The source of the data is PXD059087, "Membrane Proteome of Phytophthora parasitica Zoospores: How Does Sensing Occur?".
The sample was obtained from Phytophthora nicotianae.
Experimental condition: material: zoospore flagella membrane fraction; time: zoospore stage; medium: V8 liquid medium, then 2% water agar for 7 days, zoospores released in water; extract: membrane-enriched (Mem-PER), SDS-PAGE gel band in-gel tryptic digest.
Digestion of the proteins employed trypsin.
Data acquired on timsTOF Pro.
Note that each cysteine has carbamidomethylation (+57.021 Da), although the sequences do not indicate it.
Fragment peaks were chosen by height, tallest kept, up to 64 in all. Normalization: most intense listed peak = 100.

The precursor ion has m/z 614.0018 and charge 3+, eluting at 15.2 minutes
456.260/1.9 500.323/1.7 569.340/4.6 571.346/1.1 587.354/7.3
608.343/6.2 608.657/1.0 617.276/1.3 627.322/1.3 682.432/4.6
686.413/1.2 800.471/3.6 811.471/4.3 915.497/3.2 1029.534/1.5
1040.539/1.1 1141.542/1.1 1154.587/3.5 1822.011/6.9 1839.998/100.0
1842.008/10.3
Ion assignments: 456.26 (b4), 500.32 (y4), 569.34 (b5), 587.35 (y5), 627.32 (b11^2), 682.43 (b6), 686.41 (y6), 800.47 (y7), 811.47 (b7), 915.50 (y8), 1029.53 (y9), 1040.54 (b9), 1141.54 (y10-17), 1154.59 (b10), 1840.00 (precursor)
Shortlist: {"RLEGLLENDNVSPQKK": 0.99}
Mods: none | Formula: C78H134N24O27 | Theoretical neutral mass: 1838.9850 Da | Precursor error: -0.8 ppm | Intensity explained: 84% | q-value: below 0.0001 | Precursor neutral mass: 1838.984 Da | Order taken from the database: R1-G4, P13-K16